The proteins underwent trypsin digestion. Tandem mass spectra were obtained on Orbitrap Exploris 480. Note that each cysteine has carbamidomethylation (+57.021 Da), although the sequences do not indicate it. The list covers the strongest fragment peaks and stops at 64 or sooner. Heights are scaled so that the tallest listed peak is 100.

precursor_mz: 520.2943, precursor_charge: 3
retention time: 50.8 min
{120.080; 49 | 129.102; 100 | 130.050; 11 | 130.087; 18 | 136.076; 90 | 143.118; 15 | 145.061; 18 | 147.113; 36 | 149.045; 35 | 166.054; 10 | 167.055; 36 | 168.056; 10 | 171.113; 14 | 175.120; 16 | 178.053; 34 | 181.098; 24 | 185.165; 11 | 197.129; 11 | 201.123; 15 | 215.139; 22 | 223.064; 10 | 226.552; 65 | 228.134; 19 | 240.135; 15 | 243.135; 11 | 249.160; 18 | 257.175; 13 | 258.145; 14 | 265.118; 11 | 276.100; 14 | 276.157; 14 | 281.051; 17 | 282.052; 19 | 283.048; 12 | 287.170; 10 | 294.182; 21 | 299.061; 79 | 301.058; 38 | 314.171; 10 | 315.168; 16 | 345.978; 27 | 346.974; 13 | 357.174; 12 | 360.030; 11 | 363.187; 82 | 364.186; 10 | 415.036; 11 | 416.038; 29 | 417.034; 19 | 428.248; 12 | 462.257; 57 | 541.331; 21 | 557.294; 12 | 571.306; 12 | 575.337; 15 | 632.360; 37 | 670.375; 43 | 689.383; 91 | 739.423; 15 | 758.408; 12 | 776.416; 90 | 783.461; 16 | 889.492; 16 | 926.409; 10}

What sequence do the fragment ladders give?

At charge 3+, a precursor m/z of 520.2943 gives a neutral mass of 1557.861 Da.

y series, C-terminal residue first, counted from water plus a proton (19.018):
y1 147.113: +128.095 = K
y2 276.157: +129.044 = E
y3 363.187: +87.030 = S
y4 462.257: +99.070 = V
y5 575.337: +113.080 = L/I
y6 632.360: +57.023 = G
y7 689.383: +57.023 = G
y8 776.416: +87.033 = S
y9 889.492: +113.076 = L/I
The last y ion falls 669.38 short of MH+, which corresponds to residues left unassigned

b ladder (N-terminus first), start = proton (1.007):
b? 428.248: +427.241 = residues left unassigned
b? 541.331: +113.083 = L/I
b? 670.375: +129.044 = E
b? 783.461: +113.086 = L/I

What the steps support is <427.241>LELSGGLVSEK; they leave the rest open. Each L may be isoleucine.

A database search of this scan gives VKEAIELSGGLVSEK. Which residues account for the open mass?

The gap of 427.241 is VKEA, calculated 427.243.
The peptide's calculated mass is 1557.861 Da.

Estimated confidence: 0.99
Labelled peaks: y1-H2O (129.102) | y1-NH3 (130.087) | y1 (147.113) | int GGL (228.134) | y2-H2O (258.145) | y2 (276.157) | int EAI (314.171) | int LSGG (315.168) | y3 (363.187) | b4 (428.248) | y4 (462.257) | b5 (541.331) | y5 (575.337) | y6 (632.360) | b6 (670.375) | y7 (689.383) | y8-H2O (758.408) | y8 (776.416) | b7 (783.461) | y9 (889.492)